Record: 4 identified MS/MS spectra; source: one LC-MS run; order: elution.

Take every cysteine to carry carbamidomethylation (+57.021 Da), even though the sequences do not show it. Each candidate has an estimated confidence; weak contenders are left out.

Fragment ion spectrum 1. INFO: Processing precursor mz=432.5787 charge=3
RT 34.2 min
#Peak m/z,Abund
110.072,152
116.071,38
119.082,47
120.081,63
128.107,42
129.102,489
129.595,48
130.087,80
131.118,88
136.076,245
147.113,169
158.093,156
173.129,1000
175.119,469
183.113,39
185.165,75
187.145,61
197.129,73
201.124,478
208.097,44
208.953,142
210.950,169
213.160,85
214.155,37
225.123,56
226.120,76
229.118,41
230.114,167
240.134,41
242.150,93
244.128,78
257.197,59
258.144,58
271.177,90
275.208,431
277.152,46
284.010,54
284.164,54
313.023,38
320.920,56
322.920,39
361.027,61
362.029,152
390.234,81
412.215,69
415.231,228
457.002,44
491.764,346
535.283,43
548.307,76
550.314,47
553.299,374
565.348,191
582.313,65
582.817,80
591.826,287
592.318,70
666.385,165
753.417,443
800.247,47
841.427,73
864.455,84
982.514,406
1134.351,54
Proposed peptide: ISLTQSIYDKK
Certainty: very high
Marked peaks:
* 129.102 = y1-H2O
* 129.595 = y2-NH3++
* 130.087 = y1-NH3
* 136.076 = imm(Y)
* 147.113 = y1
* 173.129 = a2
* 183.113 = b2-H2O
* 201.124 = b2
* 230.114 = internal-TQ
* 244.128 = internal-DK
* 257.197 = y2-H2O
* 275.208 = y2
* 277.152 = y4++
* 390.234 = y3
* 491.764 = y8++
* 535.283 = y4-H2O
* 548.307 = y9++
* 553.299 = y4
* 582.817 = y10-H2O++
* 591.826 = y10++
* 666.385 = y5
* 753.417 = y6
* 864.455 = y7-NH3
* 982.514 = y8

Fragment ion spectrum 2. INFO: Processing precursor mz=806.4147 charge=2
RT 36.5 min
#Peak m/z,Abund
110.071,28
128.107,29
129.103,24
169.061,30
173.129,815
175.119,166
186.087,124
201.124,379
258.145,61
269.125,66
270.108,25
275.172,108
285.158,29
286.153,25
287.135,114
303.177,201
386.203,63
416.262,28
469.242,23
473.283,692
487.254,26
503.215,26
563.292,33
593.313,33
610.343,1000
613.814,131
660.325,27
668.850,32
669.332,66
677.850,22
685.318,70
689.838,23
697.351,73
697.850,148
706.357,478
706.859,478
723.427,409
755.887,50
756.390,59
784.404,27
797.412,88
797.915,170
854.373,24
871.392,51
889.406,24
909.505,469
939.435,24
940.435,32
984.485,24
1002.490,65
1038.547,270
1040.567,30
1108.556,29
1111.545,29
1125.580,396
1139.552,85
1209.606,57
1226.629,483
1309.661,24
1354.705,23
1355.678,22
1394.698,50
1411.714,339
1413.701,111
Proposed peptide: TVGQTSEWIHGIQR
Certainty: very high
Marked peaks:
* 110.071 = imm(H)
* 173.129 = a2
* 175.119 = y1
* 186.087 = internal-GQ
* 201.124 = b2
* 258.145 = b3
* 269.125 = internal-GQT-H2O
* 285.158 = internal-VGQ
* 286.153 = y2-NH3
* 287.135 = internal-GQT
* 303.177 = y2
* 386.203 = b4
* 416.262 = y3
* 469.242 = b5-H2O
* 473.283 = y4
* 487.254 = b5
* 563.292 = y9++
* 593.313 = y5-NH3
* 610.343 = y5
* 613.814 = y10++
* 669.332 = y11-NH3++
* 677.850 = y11++
* 685.318 = b7-H2O
* 697.351 = y12-H2O++
* 697.850 = y12-NH3++
* 706.357 = y12++
* 706.859 = y12++ 13C
* 723.427 = y6
* 755.887 = y13++
* 756.390 = y13++ 13C
* 797.412 = precursor-H2O++
* 871.392 = b8-H2O
* 889.406 = b8
* 909.505 = y7
* 984.485 = b9-H2O
* 1002.490 = b9
* 1038.547 = y8
* 1108.556 = y9-NH3
* 1125.580 = y9
* 1139.552 = b10
* 1209.606 = y10-NH3
* 1226.629 = y10
* 1309.661 = b12
* 1411.714 = y12

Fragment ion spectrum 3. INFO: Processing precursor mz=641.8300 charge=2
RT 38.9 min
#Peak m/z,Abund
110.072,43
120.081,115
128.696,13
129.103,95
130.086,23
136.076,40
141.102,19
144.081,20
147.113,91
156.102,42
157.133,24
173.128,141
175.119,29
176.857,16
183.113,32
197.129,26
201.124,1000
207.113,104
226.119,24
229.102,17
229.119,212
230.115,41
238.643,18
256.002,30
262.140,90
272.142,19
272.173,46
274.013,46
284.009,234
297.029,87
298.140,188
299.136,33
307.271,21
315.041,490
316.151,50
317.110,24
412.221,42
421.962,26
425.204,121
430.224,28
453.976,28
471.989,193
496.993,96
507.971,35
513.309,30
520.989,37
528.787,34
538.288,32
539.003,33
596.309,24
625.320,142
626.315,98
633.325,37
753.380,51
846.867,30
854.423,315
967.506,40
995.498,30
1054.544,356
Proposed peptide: DISLTQSIYDK
Certainty: very high
Marked peaks:
* 129.103 = y1-H2O
* 130.086 = y1-NH3
* 136.076 = imm(Y)
* 147.113 = y1
* 201.124 = a2
* 229.119 = b2
* 230.115 = internal-TQ
* 262.140 = y2
* 298.140 = b3-H2O
* 316.151 = b3
* 425.204 = y3
* 538.288 = y4
* 625.320 = y5
* 633.325 = precursor-NH3++
* 753.380 = y6
* 854.423 = y7
* 967.506 = y8
* 1054.544 = y9

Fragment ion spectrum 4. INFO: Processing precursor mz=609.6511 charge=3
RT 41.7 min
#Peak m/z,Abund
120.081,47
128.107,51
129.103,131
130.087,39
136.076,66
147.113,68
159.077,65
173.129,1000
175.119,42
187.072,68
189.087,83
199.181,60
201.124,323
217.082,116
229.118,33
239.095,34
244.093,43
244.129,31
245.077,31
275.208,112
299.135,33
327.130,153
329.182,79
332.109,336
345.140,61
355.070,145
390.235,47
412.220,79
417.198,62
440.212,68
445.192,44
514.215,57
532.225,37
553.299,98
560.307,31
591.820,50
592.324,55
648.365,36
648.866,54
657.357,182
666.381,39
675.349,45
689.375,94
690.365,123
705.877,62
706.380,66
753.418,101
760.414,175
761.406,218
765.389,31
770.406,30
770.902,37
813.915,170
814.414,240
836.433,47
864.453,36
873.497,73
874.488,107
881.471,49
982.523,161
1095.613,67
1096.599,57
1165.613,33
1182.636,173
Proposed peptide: SLSEDISLTQSIYDKK
Certainty: very high
Marked peaks:
* 129.103 = y1-H2O
* 130.087 = y1-NH3
* 136.076 = imm(Y)
* 147.113 = y1
* 173.129 = a2
* 189.087 = internal-SE-CO
* 201.124 = b2
* 217.082 = internal-SE
* 229.118 = internal-DI
* 244.129 = internal-DK
* 245.077 = internal-ED
* 275.208 = y2
* 329.182 = internal-QSI
* 332.109 = internal-SED
* 390.235 = y3
* 417.198 = b4
* 445.192 = internal-LSED
* 514.215 = b5-H2O
* 532.225 = b5
* 553.299 = y4
* 591.820 = y10++
* 592.324 = y10++ 13C
* 648.365 = y11++
* 648.866 = y11++ 13C
* 666.381 = y5
* 705.877 = y12++
* 706.380 = y12++ 13C
* 753.418 = y6
* 770.406 = y13++
* 770.902 = y13++ 13C
* 813.915 = y14++
* 814.414 = y14++ 13C
* 864.453 = y7-NH3
* 881.471 = y7
* 982.523 = y8
* 1095.613 = y9
* 1165.613 = y10-NH3
* 1182.636 = y10

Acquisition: The origin of the sample is Homo sapiens. Fragmentation | HCD.